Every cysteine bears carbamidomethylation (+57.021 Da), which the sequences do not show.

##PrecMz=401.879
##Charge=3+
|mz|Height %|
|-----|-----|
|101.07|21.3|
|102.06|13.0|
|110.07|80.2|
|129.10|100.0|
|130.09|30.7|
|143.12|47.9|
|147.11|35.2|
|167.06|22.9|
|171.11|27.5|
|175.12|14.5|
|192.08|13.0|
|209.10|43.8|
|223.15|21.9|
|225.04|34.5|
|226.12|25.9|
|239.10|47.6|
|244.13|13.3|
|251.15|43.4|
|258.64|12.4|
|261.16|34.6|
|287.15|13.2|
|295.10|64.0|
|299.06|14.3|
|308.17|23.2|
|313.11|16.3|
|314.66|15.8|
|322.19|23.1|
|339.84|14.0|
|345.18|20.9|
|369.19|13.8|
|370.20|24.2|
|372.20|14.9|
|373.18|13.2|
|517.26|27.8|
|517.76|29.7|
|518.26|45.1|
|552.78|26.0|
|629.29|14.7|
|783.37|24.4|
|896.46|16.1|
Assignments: 147.11 is y1; 261.16 is y2; 518.26 is y5; 783.37 is y7; 896.46 is y8; 517.26 is y9++; 345.18 is y9+++; 552.78 is y10++; 171.11 is b2; 308.17 is b3; 129.10 is y1-H2O; 130.09 is y1-NH3; 244.13 is y2-NH3; 629.29 is y6-NH3; 314.66 is y6-H2O++; 143.12 is a2; 209.10 is internal AH; 223.15 is internal HL-CO; 251.15 is internal HL; 322.19 is internal AHL; 101.07 is imm Q; 102.06 is imm E; 110.07 is imm H; 517.76 is y9++ iso1
Candidate: VAHLHQGAENK
Estimated probability: 0.99
Mods: none
Molecular formula: C51H82N18O16
Explained intensity: 68%
Cleavages seen: 7 of 10
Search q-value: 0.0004
Protein match: 3-deoxy-D-manno-octulosonate 8-phosphate phosphatase KdsC (BTH_I0490, Q2T1A2)
Protein's organism: Burkholderia thailandensis
Observed mass: 1202.615 Da
Stretches of unproven order: H5-Q6, G7-E9

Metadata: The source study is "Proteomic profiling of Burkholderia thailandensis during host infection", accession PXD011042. The study's record names Homo sapiens and Burkholderia thailandensis. The study applies BONCAT labelling (azidonorleucine incorporated through an engineered methionyl-tRNA synthetase, then biotin click chemistry and streptavidin enrichment) to Burkholderia thailandensis. It profiles the bacterial proteome during infection of A549 human lung epithelial cells and compares it with bacterial monoculture in LB. Input lysates and enriched eluates were analysed, with three biological replicates per condition for the quantitative comparison. The sample: extract: total lysate (input); fraction: gel band 10. The proteins had been digested by trypsin. The data come from Q Exactive.